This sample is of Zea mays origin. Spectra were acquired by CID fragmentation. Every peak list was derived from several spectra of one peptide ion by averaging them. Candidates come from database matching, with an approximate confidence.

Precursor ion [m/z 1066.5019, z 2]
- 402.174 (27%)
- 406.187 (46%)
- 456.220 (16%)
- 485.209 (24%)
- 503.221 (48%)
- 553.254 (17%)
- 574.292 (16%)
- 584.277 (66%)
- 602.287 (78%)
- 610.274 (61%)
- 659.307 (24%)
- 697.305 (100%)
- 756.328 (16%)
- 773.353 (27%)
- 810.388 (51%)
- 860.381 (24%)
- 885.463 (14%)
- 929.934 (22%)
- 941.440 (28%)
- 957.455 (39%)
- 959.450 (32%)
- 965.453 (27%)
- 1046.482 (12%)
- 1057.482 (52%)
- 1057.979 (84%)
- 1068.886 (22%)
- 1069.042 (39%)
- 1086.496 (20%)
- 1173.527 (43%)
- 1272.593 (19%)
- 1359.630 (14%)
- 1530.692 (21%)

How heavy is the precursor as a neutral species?
From (m/z − 1.00728) × 2 we get 2130.989 Da.

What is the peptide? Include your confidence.
MAAQTVGNSVSEFLSGFSDGK (confidence 0.99)

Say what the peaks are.
402.174: b4; 406.187: y4; 485.209: b5-H2O; 503.221: b5; 553.254: y5; 574.292: a6; 584.277: b6-H2O; 602.287: b6; 610.274: y6; 659.307: b7; 697.305: y7; 756.328: b8-NH3; 773.353: b8; 810.388: y8; 860.381: b9; 929.934: y18 2+; 941.440: b10-H2O; 957.455: y9; 959.450: b10; 965.453: y19 2+; 1046.482: b11; 1057.482: p-H2O 2+; 1057.979: p-NH3 2+; 1086.496: y10; 1173.527: y11; 1272.593: y12; 1359.630: y13; 1530.692: y15

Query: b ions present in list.
b4, b5, b6, b7, b8, b9, b10 and b11.

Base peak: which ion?
m/z 697.305 is labelled y7, which refers to the last 7 residues (SGFSDGK), charge 1+.